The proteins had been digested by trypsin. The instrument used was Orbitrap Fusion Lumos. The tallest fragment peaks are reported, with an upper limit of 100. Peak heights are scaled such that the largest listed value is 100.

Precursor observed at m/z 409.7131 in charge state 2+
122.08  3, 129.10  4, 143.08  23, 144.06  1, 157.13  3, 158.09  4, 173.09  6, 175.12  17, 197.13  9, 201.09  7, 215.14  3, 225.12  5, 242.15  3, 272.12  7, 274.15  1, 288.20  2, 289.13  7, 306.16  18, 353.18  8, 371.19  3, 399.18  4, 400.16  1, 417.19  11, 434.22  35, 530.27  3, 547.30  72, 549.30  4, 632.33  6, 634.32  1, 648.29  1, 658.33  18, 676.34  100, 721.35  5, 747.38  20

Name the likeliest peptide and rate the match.
AAELQMR
Reliability: 0.99

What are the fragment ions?
143.08 (b2), 158.09 (y1-NH3), 173.09 (int AE-CO), 175.12 (y1), 201.09 (int AE), 242.15 (int LQ), 272.12 (b3), 274.15 (y4^2+), 289.13 (y2-NH3), 306.16 (y2), 353.18 (int ELQ-H2O), 371.19 (int ELQ), 417.19 (y3-NH3), 434.22 (y3), 530.27 (y4-NH3), 547.30 (y4), 658.33 (y5-H2O), 676.34 (y5), 747.38 (y6)

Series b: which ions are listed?
b2 and b3.

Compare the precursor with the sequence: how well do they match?
Against the calculated m/z of 409.7131, the error is 0.0 ppm.